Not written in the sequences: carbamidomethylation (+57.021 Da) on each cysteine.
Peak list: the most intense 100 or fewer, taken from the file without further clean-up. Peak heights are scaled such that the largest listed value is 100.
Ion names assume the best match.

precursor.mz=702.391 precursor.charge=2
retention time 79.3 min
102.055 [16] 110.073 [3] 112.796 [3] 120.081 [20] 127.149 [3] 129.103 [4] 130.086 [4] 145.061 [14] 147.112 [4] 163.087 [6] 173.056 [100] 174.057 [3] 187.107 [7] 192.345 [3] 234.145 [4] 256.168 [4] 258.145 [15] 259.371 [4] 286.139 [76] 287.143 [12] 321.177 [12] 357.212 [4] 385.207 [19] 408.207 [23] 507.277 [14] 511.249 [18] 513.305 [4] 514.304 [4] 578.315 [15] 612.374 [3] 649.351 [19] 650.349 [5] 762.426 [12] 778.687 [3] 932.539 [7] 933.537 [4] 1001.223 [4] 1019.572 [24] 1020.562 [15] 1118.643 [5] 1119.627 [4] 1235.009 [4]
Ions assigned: E immonium (102.06); y1-H2O (129.10); y1-NH3 (130.09); a1 (145.06); y1 (147.11); b1 (173.06); b1 13C (174.06); internal VS (187.11); y2 (234.15); a2 (258.15); b2 (286.14); b2 13C (287.14); y3 (321.18); a3 (357.21); b3 (385.21); y4 (408.21); y5 (507.28); b5-H2O (511.25); y6 (578.32); y7 (649.35); y7 13C (650.35); y10 (932.54); y10 13C (933.54); y11 (1019.57); y12 (1118.64)
Suggested sequence: (carb)-EIVSGLLAAVSSSK
Confidence: 99%
Modified residues: carbamylation on the N-terminus | Calculated monoisotopic mass: 1402.7668 Da | Observed mass: 1402.767 Da | Stretches of unproven order: G5-L7

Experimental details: The sample material stems from Homo sapiens. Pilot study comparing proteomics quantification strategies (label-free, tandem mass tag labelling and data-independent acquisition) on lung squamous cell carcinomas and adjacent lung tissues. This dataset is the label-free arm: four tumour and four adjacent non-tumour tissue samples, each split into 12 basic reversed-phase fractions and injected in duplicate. Sample conditions: material: lung tissue; clinical group: lung squamous cell carcinoma tumor; method: label-free LC-MS/MS, Q Exactive, basic reversed-phase fractionation; fraction: bRPLC fraction 08. enzyme=trypsin. Note that fragmentation was by HCD.